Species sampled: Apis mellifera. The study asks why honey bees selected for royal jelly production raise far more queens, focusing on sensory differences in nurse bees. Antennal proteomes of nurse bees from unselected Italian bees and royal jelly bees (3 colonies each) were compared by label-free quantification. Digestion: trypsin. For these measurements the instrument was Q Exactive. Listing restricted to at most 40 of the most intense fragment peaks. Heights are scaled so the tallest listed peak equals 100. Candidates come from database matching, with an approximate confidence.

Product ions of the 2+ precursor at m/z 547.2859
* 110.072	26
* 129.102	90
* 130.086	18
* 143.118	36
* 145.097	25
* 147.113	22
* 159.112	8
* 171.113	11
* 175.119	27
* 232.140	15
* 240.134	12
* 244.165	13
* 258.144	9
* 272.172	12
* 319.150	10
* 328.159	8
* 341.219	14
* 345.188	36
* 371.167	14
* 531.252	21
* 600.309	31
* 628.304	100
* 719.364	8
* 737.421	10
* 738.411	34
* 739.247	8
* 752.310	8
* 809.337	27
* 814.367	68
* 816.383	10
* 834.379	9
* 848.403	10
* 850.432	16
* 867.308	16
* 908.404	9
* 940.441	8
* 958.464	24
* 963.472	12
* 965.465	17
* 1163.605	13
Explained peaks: {"y_1 +K": 147.113, "y_7": 850.432, "y_8 +D": 965.465, "b_7": 834.379, "y_1-18": 129.102, "y_1-17": 130.086, "y_6-17": 719.364}
ID: KDNFNSQIK
Posterior probability: 0.90
Close rivals: n/a
PTMs: none | Molecular formula: C47H76N14O16 | Matched intensity: 21% | Cleavages seen: 4 of 8 | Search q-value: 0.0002 | Residues whose order the peaks leave open: N3-Q7